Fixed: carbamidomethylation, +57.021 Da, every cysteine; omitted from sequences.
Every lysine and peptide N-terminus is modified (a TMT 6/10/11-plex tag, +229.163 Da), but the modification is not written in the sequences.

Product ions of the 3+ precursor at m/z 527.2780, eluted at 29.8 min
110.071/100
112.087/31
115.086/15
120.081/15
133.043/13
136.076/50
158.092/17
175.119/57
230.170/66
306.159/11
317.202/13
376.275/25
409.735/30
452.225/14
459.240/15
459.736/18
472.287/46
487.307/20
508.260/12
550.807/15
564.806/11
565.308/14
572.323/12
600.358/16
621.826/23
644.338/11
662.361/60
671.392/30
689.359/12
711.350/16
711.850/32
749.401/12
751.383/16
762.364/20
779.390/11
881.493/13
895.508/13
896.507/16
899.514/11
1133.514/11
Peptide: SIGCDRPINYR, 99%
Theoretical neutral mass: 1578.8140 Da; Explained intensity: 51%; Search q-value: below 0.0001; From protein: Prostaglandin reductase-3 (Ptgr3, Q8BGC4); Order not fixed by the main ion series: I2-G3, C4-D5
Identified fragments:
112.087 immonium R-NH3
133.043 immonium C(cam)
136.076 immonium Y
158.092 y1-NH3
175.119 y1
230.170 intact tag
317.202 b1
409.735 y6^2
452.225 y3
459.736 b6^2
487.307 b3
508.260 b7^2
564.806 b8^2
565.308 y4
621.826 b9^2
662.361 y5
762.364 b5
1133.514 y9-NH3

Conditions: Taxonomy: Mus musculus. Sample conditions: strain: C57BL/6N; sex: male and female mixed in TMT set. For digestion, trypsin was used. Precursors were fragmented using HCD; instrument: Orbitrap Exploris 240.